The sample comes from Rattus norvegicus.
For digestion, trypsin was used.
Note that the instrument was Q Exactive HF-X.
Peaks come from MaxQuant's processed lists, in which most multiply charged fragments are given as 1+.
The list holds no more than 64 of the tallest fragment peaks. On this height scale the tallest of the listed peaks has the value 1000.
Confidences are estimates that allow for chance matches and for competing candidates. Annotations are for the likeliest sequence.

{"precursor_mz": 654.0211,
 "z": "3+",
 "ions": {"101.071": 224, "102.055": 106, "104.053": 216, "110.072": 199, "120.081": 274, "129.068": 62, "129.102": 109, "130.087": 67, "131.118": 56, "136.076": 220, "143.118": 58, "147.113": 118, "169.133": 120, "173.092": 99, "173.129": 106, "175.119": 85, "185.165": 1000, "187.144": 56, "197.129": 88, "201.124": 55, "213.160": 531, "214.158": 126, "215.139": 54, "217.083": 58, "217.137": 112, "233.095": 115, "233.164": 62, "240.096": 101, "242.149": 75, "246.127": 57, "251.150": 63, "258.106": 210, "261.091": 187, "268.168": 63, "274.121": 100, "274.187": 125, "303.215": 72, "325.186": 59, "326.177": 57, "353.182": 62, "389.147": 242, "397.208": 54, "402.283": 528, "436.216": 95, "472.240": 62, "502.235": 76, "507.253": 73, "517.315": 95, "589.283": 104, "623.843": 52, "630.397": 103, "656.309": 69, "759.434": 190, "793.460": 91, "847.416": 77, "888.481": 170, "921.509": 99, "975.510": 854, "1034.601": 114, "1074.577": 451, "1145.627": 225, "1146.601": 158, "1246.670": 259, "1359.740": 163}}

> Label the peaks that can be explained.
a2 (185.17), y8 (975.51), b2 (213.16), y3 (402.28), y9 (1074.58), y11 (1246.67), internal MEQ (389.15), y10 (1145.63), Imm-Q (101.07), Imm-M (104.05), y6 (759.43), internal ME (261.09), y7 (888.48), y12 (1359.74), internal QL-CO (214.16), y1 (147.11), internal ME-CO (233.10), y1-H2O (129.10), Imm-E (102.06), y5 (630.40), internal TA (173.09), y4 (517.32), internal LT-H2O (197.13), internal LMEQ (502.24), internal QL (242.15), y2 (303.22), y1-NH3 (130.09), internal EQLT (472.24), internal SE (217.08), internal LT-CO (187.14), internal LT (215.14), y11++ (623.84)

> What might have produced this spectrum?
VLMEQLTAVSEELDVRK
Reliability: secure, 99%

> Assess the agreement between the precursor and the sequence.
Against the calculated m/z of 654.0188, the error is +3.5 ppm.

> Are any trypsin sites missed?
Yes: after R16 (1 in all).

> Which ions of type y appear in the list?
y1, y2, y3, y4, y5, y6, y7, y8, y9, y10, y11 and y12.